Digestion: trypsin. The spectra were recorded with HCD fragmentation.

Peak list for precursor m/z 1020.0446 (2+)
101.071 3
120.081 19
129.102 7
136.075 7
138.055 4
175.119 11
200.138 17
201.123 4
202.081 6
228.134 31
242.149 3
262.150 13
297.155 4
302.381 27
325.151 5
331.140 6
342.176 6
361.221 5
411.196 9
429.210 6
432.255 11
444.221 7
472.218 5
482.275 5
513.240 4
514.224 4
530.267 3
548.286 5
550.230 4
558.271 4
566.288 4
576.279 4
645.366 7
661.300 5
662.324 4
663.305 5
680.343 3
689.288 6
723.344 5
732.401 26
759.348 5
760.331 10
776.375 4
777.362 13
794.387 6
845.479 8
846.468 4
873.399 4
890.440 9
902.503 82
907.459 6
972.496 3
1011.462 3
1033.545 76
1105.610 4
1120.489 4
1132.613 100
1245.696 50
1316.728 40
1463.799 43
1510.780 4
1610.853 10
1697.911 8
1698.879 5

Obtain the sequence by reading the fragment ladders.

With a charge of 2+, the precursor at m/z 1020.0446 amounts to 2038.075 Da as a neutral molecule.

Stepping through the y ions from the C-terminus, beginning from water plus a proton (19.018):
y1 175.119: +156.101 = R
y2 262.150: +87.031 = S
y3 361.221: +99.071 = V
y4 432.255: +71.034 = A
y6 645.366: +213.111 = tentatively G + R, or N + V, order unknown
y7 732.401: +87.035 = S
y8 845.479: +113.078 = L/I
y9 902.503: +57.024 = G
y10 1033.545: +131.042 = M
y11 1132.613: +99.068 = V
y12 1245.696: +113.083 = L/I
y13 1316.728: +71.032 = A
y14 1463.799: +147.071 = F
y15 1610.853: +147.054 = F
Last y ion to whole peptide (MH+): 428.23 = a stretch that the mass alone does not identify

b series from the N-terminal end, starting value H+ (1.007):
b2 228.134: +227.127 = tentatively A + R, or L/I + N, or Q + V, order unknown
b3 342.176: +114.042 = N
b4 429.210: +87.034 = S
b5 576.279: +147.069 = F
b6 723.344: +147.065 = F
b7 794.387: +71.043 = A
b8 907.459: +113.072 = L/I

Partial sequence: <227.127>NSFFALVMGLS<213.111>AVSR. I and L are not distinguished.

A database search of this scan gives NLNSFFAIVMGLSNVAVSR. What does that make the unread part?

The gap of 227.127 is NL, calculated 227.127.
The gap of 213.111 is NV, calculated 213.111.
Whole peptide: calculated 2038.067 Da, measured 2038.075.

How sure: 0.99
Identified fragments:
imm(F)	120.081
y1	175.119
a2	200.138
int LS	201.123
int NS	202.081
b2	228.134
y2	262.150
b3-NH3	325.151
b3	342.176
y3	361.221
b4-H2O	411.196
b4	429.210
y4	432.255
a5	548.286
b5-H2O	558.271
b5	576.279
y6	645.366
b6	723.344
y7	732.401
b7-H2O	776.375
b7-NH3	777.362
b7	794.387
y8	845.479
y8 iso1	846.468
b8-NH3	890.440
y9	902.503
b8	907.459
y10	1033.545
y11	1132.613
y12	1245.696
y13	1316.728
y14	1463.799
y15	1610.853
y16	1697.911